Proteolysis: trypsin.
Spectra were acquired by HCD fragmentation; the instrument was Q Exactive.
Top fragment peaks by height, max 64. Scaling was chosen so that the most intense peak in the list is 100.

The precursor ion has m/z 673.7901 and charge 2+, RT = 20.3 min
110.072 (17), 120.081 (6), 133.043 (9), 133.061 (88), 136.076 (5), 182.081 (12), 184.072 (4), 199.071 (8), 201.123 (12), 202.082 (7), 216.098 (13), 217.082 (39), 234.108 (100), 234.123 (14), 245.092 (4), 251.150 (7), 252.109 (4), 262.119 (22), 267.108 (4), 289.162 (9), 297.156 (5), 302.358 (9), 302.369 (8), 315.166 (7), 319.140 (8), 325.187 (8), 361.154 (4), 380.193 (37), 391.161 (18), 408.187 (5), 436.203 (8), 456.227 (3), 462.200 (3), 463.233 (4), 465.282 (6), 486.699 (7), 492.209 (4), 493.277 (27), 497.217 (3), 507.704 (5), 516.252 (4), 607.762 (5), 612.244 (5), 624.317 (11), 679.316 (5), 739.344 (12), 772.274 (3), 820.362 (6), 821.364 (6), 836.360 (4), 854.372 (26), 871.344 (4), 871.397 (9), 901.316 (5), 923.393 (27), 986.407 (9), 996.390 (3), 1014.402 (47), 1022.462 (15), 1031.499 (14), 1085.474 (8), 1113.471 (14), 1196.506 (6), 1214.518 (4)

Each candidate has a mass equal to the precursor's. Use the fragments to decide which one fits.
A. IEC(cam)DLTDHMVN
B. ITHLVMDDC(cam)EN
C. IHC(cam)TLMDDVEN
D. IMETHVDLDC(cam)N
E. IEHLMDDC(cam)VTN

E
b and y ions matched in the spectrum: 3 for A, 6 for B, 7 for C, 3 for D and 12 for E.

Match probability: 0.98
Fragment assignments: Imm-H at 110.072, Imm-C(cam) at 133.043, y1+ at 133.061, VT internal at 201.123, y2-H2O+ at 216.098, y2-NH3+ at 217.082, y2+ at 234.108, HL internal at 251.150, EH internal at 267.108, y3-H2O+ at 315.166, C(cam)VT internal at 361.154, b3+ at 380.193, a4+ at 465.282, b4+ at 493.277, HLMD internal at 497.217, b8++ at 507.704, b10++ at 607.762, b5+ at 624.317, b6+ at 739.344, b7-H2O+ at 836.360, b7+ at 854.372, a8+ at 986.407, b8-H2O+ at 996.390, b8+ at 1014.402, a9+ at 1085.474, b9+ at 1113.471, b10-H2O+ at 1196.506, b10+ at 1214.518